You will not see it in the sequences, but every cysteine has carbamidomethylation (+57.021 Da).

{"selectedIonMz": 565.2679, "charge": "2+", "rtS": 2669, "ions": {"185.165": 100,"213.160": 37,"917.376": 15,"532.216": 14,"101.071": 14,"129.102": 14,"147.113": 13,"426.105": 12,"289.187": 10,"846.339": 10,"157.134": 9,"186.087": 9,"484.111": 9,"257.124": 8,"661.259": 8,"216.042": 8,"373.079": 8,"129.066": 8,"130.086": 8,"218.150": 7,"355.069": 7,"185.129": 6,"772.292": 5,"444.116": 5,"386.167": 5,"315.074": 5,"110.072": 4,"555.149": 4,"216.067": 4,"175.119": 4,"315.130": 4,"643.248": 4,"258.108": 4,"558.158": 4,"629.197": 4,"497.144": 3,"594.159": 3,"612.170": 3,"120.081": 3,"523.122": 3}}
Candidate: VLAGQEY(ph)AAK (confidence 0.99)
PTMs: phosphorylation on Y7; Chemical formula: C47H77N12O18P; Calculated monoisotopic mass: 1128.5216 Da; Mass error: -0.3 ppm; Bond coverage: 7 of 9; Organism: Mus musculus; Residues the ladder does not order: V1-L2, G4-Q5
Fragment annotation: 101.071 Imm-Q; 129.066 internal AG; 129.102 y1-H2O; 130.086 y1-NH3; 147.113 y1; 157.134 internal LA-CO; 185.129 internal LA; 185.165 a2; 186.087 internal GQ; 213.160 b2; 216.042 Imm-Y(ph); 218.150 y2; 257.124 internal AGQ; 258.108 internal QE; 289.187 y3; 315.074 internal Y(ph)A; 315.130 internal GQE; 355.069 internal EY(ph)-H2O; 373.079 internal EY(ph); 386.167 internal AGQE; 426.105 internal EY(ph)A-H2O; 444.116 internal EY(ph)A; 532.216 y4; 558.158 internal GQEY(ph); 643.248 y5-H2O; 661.259 y5; 772.292 y6-NH3; 846.339 y7; 917.376 y8

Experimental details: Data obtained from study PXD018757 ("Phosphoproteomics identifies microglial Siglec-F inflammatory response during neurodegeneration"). Sampled organism(s): Mus musculus. Recorded for this sample: method: TMT labelled, phosphopeptide enrichment, LC-MS/MS; extract: phosphotyrosine enrichment. The protein sample was treated with trypsin for digestion. Spectra were acquired by HCD fragmentation.